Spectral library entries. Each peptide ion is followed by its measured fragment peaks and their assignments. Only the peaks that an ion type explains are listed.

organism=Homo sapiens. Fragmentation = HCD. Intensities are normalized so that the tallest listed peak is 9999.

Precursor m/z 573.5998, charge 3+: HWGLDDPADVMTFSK
104.053 511 Imm-M
110.072 1423 Imm-H
120.081 1094 Imm-F
129.102 992 y1-H2O
130.086 608 y1-NH3
141.102 699 int(PA-CO)
147.113 1163 y1
159.092 617 Imm-W
169.097 695 int(PA)
187.108 944 int(DV-CO)
215.103 420 int(DV)
216.134 401 y2-H2O
231.061 488 int(DD)
233.095 372 int(MT)
234.145 1672 y2
284.125 1788 int(DPA)
296.151 1028 a2
324.146 2539 b2
381.167 491 b3
381.214 1396 y3
411.183 1301 b7 2+
447.192 388 int(DVMT)
482.261 2031 y4
494.252 1019 b4
498.248 955 y9 2+
595.292 414 y5-H2O
609.278 1525 b5
613.302 2486 y5
706.295 593 b6-H2O
712.370 1648 y6
724.305 9999 b6
827.397 3899 y7
898.435 1163 y8
1007.421 1295 b9
Certainty: 99%

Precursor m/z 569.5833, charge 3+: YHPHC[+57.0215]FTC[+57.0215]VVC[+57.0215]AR
120.081 2795 Imm-F
133.043 3054 Imm-C(cam)
136.076 2341 Imm-Y
175.119 1528 y1
207.125 1614 int(HP-CO)
235.119 6113 int(HP)
273.134 2761 a2
301.129 9999 b2
348.139 1694 b5 2+
389.160 846 y3-NH3
395.148 1180 int(PHC[+57.0215])
406.186 3918 y3
421.674 1041 b6 2+
463.194 1433 b7-H2O 2+
472.197 808 b7 2+
505.255 7768 y4
535.240 505 b4
543.209 960 b8-H2O 2+
604.325 5400 y5
646.280 875 y10-H2O 2+
655.285 2717 y10 2+
695.278 1013 b5
703.811 2766 y11 2+
764.352 6171 y6
865.400 3962 y7
1012.475 2157 y8
1172.497 3698 y9
Certainty: 99%

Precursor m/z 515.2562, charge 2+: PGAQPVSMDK
127.087 734 a2
129.103 3587 y1-H2O
130.087 703 y1-NH3
147.113 1087 y1
155.082 3490 b2
200.102 552 int(AQ)
226.118 2880 b3
244.131 536 y2-H2O
262.139 801 y2
326.184 1075 a4
354.178 4325 b4
480.211 2322 y4
530.229 1322 int(PVSMD)
676.333 9999 y6
787.361 965 y7-NH3
875.428 977 y8
932.452 6054 y9
Certainty: 99%

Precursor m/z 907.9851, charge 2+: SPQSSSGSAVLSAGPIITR
157.097 1875 a2
175.119 1131 y1
185.092 1046 b2
226.119 2498 int(PQ)
276.167 1694 y2
295.141 1857 b3-H2O
313.150 2192 b3
382.173 1291 b4-H2O
389.253 1419 y3
400.179 1952 b4
469.204 2006 b5-H2O
487.214 895 b5
556.235 1093 b6-H2O
599.386 2379 y5
656.409 7459 y6
727.446 4580 y7
771.326 1283 b9-H2O
789.341 830 b9
814.478 9278 y8
864.468 947 y18 2+
864.974 1131 y18 2+ M+1
888.405 1637 b10
898.979 1386 parent-H2O 2+
927.562 9999 y9
1001.485 1011 b11
1026.630 5449 y10
1097.670 3385 y11
1184.696 2545 y12
1241.716 4647 y13
1328.752 5255 y14
1415.791 2871 y15
1502.819 4714 y16
Certainty: 99%